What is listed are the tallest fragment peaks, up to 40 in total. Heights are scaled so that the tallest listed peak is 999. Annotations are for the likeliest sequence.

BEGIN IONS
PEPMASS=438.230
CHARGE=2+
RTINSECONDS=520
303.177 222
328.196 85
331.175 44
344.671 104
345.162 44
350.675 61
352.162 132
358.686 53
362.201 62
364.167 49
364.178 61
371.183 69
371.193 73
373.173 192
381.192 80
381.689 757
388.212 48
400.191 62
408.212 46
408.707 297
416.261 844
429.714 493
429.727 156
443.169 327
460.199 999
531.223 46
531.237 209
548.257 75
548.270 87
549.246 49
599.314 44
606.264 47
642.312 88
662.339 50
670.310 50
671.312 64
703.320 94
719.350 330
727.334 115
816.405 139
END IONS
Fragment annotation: {"y4": 416.261, "y6 +MD": 662.339, "y7 +G": 719.350, "b4": 460.199, "b5 +A": 531.237, "y3-NH3": 328.196, "b4-NH3": 443.169, "b6-NH3": 670.310, "b7-NH3": 727.334, "b7-NH3++": 364.167, "prec-NH3++": 429.714}
Peptide: RGMDARGL (98%)
Modified residues: none
Elemental formula: C34H62N14O11S
From protein: Cleavage stimulation factor subunit 2 tau variant (Cstf2t, Q8C7E9)
Taxon: Mus musculus
Measured neutral mass: 874.445 Da

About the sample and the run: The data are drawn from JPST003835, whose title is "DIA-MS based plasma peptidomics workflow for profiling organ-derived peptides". Species of origin: Mus musculus. Enzyme: none (no digestion step). Recorded on timsTOF HT.